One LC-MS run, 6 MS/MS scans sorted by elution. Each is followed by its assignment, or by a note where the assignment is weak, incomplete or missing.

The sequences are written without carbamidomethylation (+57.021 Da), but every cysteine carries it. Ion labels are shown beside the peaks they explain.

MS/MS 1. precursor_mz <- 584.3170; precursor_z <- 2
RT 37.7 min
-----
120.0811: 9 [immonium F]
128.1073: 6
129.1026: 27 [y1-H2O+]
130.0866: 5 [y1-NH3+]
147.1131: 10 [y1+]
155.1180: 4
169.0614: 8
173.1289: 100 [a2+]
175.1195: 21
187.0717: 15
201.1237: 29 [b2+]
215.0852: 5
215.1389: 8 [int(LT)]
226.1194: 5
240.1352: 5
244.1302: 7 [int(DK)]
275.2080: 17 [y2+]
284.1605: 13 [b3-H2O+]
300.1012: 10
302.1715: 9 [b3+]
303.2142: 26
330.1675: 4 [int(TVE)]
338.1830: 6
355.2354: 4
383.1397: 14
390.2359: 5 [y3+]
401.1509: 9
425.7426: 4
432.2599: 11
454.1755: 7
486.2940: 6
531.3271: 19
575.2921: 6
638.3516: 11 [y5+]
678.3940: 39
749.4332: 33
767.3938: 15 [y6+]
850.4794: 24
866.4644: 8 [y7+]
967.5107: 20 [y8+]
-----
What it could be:
#1 SLTVETFDKK: 0.75

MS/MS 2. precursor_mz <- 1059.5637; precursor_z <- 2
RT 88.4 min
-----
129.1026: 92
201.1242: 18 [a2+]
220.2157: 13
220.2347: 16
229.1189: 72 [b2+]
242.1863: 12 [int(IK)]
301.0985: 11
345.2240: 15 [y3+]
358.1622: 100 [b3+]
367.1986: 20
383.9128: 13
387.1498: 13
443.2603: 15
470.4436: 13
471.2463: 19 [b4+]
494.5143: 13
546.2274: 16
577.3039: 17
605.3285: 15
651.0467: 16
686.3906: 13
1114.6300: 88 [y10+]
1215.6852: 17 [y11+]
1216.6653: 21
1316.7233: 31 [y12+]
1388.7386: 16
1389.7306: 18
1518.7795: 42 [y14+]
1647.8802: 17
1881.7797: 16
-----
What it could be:
#1 VEEIKSDTTPTVIVMEGIR as its M+1 isotope: 0.90
Mods: none; Order taken from the database: V1-E2, S6-D7, P10-E16, G17-R19

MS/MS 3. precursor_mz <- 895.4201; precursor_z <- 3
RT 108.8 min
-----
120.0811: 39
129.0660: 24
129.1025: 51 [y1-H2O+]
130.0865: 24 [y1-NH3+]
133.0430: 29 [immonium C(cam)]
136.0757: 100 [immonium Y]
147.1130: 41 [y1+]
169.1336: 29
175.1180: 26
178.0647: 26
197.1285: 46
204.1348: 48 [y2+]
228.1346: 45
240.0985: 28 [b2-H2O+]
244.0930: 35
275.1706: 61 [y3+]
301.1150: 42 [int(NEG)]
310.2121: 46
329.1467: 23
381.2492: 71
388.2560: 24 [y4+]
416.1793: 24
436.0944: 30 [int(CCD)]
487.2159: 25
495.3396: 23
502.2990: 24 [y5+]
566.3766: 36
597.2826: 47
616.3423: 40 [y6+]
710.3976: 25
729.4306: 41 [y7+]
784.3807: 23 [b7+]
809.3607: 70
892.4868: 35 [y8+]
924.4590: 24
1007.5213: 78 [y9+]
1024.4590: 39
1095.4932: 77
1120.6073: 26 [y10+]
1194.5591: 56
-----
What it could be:
#1 EQNEGLIICCDSGSIDYLNNLAGK as its M+1 isotope: 0.90
Mods: only the fixed ones; Order taken from the database: E1-I7, I8-S14

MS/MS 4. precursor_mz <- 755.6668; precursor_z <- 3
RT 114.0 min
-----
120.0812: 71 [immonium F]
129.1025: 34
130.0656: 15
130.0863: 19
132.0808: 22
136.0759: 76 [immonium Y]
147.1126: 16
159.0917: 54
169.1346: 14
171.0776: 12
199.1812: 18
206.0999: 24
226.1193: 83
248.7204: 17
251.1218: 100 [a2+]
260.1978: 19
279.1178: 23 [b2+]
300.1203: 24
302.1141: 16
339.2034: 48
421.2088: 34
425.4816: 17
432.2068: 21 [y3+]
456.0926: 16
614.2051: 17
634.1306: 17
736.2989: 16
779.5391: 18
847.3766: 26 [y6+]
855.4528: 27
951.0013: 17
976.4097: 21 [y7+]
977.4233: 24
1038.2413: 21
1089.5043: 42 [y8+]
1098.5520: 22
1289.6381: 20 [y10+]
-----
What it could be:
#1 MFTSEYTDTVIEHFMCPR as its M+1 isotope: 0.90
Mods: only the fixed ones; Order taken from the database: M1-F2, T3-D8, T9-V10, H13-M15, C16-R18

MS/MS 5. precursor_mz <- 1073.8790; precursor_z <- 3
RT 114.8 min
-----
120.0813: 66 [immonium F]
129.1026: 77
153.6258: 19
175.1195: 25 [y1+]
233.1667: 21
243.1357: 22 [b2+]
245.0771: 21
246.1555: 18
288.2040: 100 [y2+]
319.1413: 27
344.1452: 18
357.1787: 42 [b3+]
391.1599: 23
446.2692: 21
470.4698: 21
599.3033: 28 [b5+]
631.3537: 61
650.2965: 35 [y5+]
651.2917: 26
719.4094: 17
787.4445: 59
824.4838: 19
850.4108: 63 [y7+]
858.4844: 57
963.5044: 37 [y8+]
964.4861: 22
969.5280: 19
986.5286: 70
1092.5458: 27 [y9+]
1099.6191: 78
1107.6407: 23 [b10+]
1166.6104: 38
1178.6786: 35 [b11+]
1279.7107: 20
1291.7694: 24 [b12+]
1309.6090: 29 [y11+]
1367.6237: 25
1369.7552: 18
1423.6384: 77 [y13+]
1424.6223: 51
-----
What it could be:
#1 LENLEKPVIAAIN[Deamidated]GFALGGGCELSLSCDIR as its M+2 isotope: 0.85
Mods: deamidation on N13; Order taken from the database: L1-E2, L4-E5, K6-A10, N13-L17, G20-C21, S24-L25, S26-D28

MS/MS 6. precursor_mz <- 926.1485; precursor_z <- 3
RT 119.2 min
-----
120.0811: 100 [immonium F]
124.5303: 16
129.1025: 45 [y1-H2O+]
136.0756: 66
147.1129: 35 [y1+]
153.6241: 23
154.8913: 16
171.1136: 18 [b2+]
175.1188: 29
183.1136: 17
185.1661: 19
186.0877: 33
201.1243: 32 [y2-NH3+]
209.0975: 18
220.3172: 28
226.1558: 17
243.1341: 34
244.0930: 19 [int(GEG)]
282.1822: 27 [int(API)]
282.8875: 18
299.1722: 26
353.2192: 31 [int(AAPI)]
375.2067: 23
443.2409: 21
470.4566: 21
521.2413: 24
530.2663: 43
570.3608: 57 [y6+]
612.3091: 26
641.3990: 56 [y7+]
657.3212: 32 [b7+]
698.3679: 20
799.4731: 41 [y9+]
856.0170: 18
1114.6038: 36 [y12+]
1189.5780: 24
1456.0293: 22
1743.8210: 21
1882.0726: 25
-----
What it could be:
#1 LGVDTGNIMLVSGEGFADSLSAAPIAAAK as its M+1 isotope: 0.90
Mods: none; Order taken from the database: L1-G2, V3-N7, I8-A17, D18-L20, S21-A22, P24-A28

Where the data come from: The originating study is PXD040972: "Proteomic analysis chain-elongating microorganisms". Conditions of this sample: organism: Clostridium kluyveri-dominated enrichment culture; material: cell pellet; medium: mineral medium. The enzyme used for digestion was trypsin. Acquired on Q Exactive with HCD.